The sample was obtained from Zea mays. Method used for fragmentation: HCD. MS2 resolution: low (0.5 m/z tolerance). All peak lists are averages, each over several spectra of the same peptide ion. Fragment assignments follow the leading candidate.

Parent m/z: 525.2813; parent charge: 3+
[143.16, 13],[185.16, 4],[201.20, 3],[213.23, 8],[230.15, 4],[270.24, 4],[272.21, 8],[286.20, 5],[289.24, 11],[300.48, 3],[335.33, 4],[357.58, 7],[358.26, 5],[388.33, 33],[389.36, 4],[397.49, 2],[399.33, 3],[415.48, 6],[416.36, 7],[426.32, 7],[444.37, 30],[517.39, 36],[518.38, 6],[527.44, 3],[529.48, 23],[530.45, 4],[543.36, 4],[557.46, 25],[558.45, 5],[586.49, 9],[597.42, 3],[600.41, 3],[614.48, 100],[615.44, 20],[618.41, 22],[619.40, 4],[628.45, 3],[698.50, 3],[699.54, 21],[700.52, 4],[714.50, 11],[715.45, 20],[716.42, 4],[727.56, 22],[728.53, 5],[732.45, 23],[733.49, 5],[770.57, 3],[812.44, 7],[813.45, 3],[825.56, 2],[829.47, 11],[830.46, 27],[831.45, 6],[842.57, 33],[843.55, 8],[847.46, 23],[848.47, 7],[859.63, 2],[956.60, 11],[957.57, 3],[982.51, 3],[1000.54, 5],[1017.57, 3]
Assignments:
289.24	y2
388.33	y3
517.39	y4
618.41	y5
732.45	y6
847.46	y7
1017.57	y9
270.24	b2
444.37	b4
557.46	b5
614.48	b6
727.56	b7
842.57	b8
956.60	b9
272.21	y2-NH3
714.50	y6-H2O
715.45	y6-NH3
829.47	y7-H2O
830.46	y7-NH3
1000.54	y9-NH3
426.32	b4-H2O
597.42	b6-NH3
825.56	b8-NH3
586.49	a6
699.54	a7
529.48	b10 2+ or a5
389.36	y3 13C
518.38	y4 13C
558.45	b5 13C
615.44	b6 13C
619.40	y5 13C
716.42	y6-NH3 13C
728.53	b7 13C
733.49	y6 13C
831.45	y7-NH3 13C
843.55	b8 13C
848.47	y7 13C
957.57	b9 13C
Rank 1: RLSSIGLDNTEVNR, probability 0.99
Modified residues: none
Monoisotopic mass: 1572.8220 Da
Intensity explained: 84%
Order not shown by the fragments: R1-L2, N13-R14